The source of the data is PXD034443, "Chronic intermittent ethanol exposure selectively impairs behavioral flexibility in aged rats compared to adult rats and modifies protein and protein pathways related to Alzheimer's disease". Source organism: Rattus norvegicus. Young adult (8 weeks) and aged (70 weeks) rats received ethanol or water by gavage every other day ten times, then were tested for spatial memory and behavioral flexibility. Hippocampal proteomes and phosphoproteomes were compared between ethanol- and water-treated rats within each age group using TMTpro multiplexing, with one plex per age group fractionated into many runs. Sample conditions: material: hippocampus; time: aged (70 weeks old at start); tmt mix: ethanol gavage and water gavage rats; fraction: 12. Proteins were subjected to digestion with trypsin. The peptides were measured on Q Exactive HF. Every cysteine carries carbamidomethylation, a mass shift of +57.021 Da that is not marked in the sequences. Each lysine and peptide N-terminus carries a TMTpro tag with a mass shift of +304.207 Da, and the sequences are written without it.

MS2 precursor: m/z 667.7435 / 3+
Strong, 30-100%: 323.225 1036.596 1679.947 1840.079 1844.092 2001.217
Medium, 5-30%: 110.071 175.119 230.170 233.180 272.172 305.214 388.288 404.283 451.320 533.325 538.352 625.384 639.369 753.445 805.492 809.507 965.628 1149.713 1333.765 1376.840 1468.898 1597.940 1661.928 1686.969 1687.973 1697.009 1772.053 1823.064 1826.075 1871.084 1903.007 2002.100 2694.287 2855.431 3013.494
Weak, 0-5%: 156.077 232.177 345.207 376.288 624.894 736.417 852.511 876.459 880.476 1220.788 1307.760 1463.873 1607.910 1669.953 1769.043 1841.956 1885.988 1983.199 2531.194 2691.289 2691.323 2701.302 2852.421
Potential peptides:
- VEKPSVQSSK, probability 0.99
PTMs: only the fixed ones
Formula: C70[13C]21H156N16[15N]6O26
Calculated mass: 2000.2088 Da
Mass error: -0.1 ppm
Explained intensity: 32%
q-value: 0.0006
Protein: Microtubule-associated protein 6 (Map6, Q63560)
Position in protein: 549-558
Species: Rattus norvegicus
Neutral mass: 2000.209 Da
Order not fixed by the main ion series: P4-S5
Assignments:
305.214,tag ion
376.288,a1
404.283,b1
451.320,y1
533.325,b2
538.352,y2
624.894,b6(2+)
625.384,y3
736.417,y4-NH3
753.445,y4
852.511,y5
965.628,b3
1036.596,y7
1149.713,b5
1376.840,b7
1463.873,b8
1468.898,y8
1597.940,y9
2001.217,precursor